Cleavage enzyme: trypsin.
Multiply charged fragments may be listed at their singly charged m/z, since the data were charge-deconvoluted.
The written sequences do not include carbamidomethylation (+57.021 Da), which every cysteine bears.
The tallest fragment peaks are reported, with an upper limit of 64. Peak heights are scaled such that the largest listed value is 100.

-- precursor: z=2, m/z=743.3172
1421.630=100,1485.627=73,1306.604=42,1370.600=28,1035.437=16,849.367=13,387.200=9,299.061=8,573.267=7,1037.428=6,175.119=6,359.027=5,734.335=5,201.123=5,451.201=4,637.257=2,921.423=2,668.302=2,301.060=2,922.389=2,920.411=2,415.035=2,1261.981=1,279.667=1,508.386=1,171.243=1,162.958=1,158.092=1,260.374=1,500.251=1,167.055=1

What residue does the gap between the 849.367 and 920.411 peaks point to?
The peaks are 71.044 apart, matching alanine (A) with residue mass 71.037.

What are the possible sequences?
DIRDFSDADM[Oxidation]ER
Certainty: 0.99

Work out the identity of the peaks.
y1 (175.119), y3 (451.201), y5 (637.257), y11 (1370.600), b4 (500.251), b6 (734.335), b7 (849.367), b8 (920.411), b9 (1035.437), y1-NH3 (158.092), y3-CH4SO (387.200), y8-CH4SO (922.389), y11-CH4SO (1306.604), a2 (201.123), precursor (1485.627)

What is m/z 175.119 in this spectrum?
The peak at m/z 175.119 belongs to y1, i.e. the last residue (R), charge 1+.

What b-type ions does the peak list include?
b4, b6, b7, b8 and b9.

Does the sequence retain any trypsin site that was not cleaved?
Uncut after R3; total 1.

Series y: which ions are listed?
y1, y3, y5 and y11.